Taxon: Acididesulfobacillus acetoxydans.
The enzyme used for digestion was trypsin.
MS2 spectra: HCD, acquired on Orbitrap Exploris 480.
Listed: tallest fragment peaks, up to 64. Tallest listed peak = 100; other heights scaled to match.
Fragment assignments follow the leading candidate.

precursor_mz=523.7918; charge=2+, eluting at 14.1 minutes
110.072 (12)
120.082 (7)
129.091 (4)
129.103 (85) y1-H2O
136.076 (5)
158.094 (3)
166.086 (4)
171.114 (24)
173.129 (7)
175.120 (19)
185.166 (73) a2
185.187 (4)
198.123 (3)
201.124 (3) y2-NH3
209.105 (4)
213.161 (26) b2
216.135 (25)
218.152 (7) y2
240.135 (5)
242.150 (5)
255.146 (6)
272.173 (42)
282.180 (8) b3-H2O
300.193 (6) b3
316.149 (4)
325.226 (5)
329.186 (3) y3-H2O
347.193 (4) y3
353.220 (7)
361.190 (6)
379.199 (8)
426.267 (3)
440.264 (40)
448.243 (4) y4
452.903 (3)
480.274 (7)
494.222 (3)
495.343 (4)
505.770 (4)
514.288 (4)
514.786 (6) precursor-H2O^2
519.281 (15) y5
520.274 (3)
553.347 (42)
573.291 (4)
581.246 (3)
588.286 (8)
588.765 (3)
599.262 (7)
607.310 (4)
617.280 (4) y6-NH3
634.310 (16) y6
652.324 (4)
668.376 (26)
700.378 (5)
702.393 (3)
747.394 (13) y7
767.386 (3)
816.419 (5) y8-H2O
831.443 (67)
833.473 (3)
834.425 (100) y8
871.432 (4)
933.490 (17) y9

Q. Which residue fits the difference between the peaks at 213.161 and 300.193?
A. The two peaks differ by 87.032; this matches serine (S), residue mass 87.032.

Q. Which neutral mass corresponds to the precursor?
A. 1045.569 Da = 2 × (m/z − 1.00728).

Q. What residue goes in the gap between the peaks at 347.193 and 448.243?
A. Observed difference: 101.050. Matching residue: threonine (T). Residue mass: 101.048.

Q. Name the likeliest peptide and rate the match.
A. IVSLDATEAK, 0.99

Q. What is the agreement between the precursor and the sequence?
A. The theoretical value, m/z 523.7900, yields a relative error of +3.3 ppm.

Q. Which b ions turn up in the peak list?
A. b2 and b3.

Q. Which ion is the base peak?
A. You are looking at y8 at m/z 834.425, which corresponds to the last 8 residues (SLDATEAK), charge 1+.